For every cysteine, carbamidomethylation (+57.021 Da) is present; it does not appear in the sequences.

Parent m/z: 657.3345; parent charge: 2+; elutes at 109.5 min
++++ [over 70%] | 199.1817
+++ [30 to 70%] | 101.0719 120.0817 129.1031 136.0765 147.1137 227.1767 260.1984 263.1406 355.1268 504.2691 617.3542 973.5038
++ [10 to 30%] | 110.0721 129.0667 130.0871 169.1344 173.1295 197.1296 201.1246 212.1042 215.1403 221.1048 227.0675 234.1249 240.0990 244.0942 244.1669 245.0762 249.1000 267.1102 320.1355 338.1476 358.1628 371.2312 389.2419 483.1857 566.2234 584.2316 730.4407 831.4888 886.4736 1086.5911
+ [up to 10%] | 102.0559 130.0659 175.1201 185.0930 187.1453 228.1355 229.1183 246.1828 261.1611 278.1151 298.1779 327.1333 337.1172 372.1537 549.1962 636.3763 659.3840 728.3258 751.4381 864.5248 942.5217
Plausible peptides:
1) [Gln->pyro-Glu]-QDQQTLIDELK | 99%
Theoretical neutral mass: 1312.6511 Da
Precursor mass error: +2.6 ppm
Matched intensity: 38%
Backbone bonds with an ion: 9 of 10
Species: Candida albicans
Fragment annotation:
101.0719  imm. Q
102.0559  imm. E
129.1031  y1-H2O
130.0871  y1-NH3
147.1137  y1
227.0675  b2
260.1984  y2
327.1333  a3
337.1172  b3-H2O
355.1268  b3
358.1628  int IDE
371.2312  y3-H2O
372.1537  int DQQ
389.2419  y3
483.1857  b4
504.2691  y4
566.2234  b5-H2O
584.2316  b5
617.3542  y5
730.4407  y6
831.4888  y7
942.5217  y8-NH3
Probably co-isolated: LLISSYYNIVK/2 at m/z 656.88, with b2 227.1767, y2 246.1828, y5 636.3763, y7 886.4736, y8 973.5038, y9 1086.5911

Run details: Origin (species): Candida albicans. The digesting enzyme was trypsin. Fragmentation was carried out by HCD, with LTQ Orbitrap Elite as the instrument.